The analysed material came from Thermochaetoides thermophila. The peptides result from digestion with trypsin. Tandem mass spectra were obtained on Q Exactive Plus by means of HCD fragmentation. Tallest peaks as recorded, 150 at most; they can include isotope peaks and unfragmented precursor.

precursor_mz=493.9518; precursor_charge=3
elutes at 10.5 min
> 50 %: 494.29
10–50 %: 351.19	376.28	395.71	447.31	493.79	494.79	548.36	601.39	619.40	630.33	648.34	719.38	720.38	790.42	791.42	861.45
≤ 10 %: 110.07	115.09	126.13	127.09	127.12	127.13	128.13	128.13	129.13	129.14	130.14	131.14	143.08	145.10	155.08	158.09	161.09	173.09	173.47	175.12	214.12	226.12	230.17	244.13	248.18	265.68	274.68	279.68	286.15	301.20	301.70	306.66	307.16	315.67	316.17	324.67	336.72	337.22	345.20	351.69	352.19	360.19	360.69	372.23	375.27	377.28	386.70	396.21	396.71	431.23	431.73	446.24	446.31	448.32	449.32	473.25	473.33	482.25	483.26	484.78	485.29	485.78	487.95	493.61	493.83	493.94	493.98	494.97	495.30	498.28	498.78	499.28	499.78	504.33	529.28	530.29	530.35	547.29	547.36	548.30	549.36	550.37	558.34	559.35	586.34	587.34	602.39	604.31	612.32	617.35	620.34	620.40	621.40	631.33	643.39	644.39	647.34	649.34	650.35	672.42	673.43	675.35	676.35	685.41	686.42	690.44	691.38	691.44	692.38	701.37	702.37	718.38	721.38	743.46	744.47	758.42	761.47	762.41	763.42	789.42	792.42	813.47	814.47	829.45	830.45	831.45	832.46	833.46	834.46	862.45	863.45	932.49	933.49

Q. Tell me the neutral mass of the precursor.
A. Applying (m/z − 1.00728) × 3 yields 1478.834 Da.

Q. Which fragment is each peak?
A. 115.09 is int(AA-CO) | 126.13 is reporter ion | 127.12 is reporter ion | 127.13 is reporter ion | 128.13 is reporter ion | 128.13 is reporter ion | 129.13 is reporter ion | 129.14 is reporter ion | 130.14 is reporter ion | 131.14 is reporter ion | 143.08 is int(AA) | 145.10 is int(TA-CO) | 155.08 is int(TA-H2O) | 173.09 is int(TA) | 214.12 is int(AAA) | 226.12 is int(TAA-H2O) | 230.17 is tag ion | 244.13 is int(TAA) | 265.68 is y3-H2O++ | 274.68 is y3++ | 301.20 is y4-H2O++ | 301.70 is y4-H2O++ iso1 | 336.72 is y5-H2O++ | 337.22 is y5-H2O++ iso1 | 372.23 is y6-H2O++ | 376.28 is y1+ | 377.28 is y1+ iso1 | 446.24 is b2+ | 447.31 is y2+ | 448.32 is y2+ iso1 | 449.32 is y2+ iso2 | 487.95 is p-H2O+++ | 529.28 is b3-H2O+ | 530.35 is y3-H2O+ | 547.29 is b3+ | 548.30 is b3+ iso1 | 548.36 is y3+ | 549.36 is y3+ iso1 | 550.37 is y3+ iso2 | 601.39 is y4-H2O+ | 602.39 is y4-H2O+ iso1 | 619.40 is y4+ | 620.34 is a4+ | 620.40 is y4+ iso1 | 621.40 is y4+ iso2 | 630.33 is b4-H2O+ | 631.33 is b4-H2O+ iso1 | 648.34 is b4+ | 649.34 is b4+ iso1 | 650.35 is b4+ iso2 | 672.42 is y5-H2O+ | 673.43 is y5-H2O+ iso1 | 690.44 is y5+ | 691.38 is a5+ | 691.44 is y5+ iso1 | 692.38 is a5+ iso1 | 701.37 is b5-H2O+ | 702.37 is b5-H2O+ iso1 | 719.38 is b5+ | 720.38 is b5+ iso1 | 721.38 is b5+ iso2 | 743.46 is y6-H2O+ | 744.47 is y6-H2O+ iso1 | 761.47 is y6+ | 762.41 is a6+ | 763.42 is a6+ iso1 | 790.42 is b6+ | 791.42 is b6+ iso1 | 792.42 is b6+ iso2 | 833.46 is a7+ | 834.46 is a7+ iso1 | 861.45 is b7+ | 862.45 is b7+ iso1 | 863.45 is b7+ iso2 | 932.49 is b8+ | 933.49 is b8+ iso1

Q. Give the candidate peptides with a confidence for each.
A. [TMT6plex]-SETTAAAATAK[TMT6plex], probability 99%

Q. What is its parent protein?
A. Uncharacterized protein (CTHT_0043130, G0SAQ6, Chaetomium thermophilum), residues 141 to 151.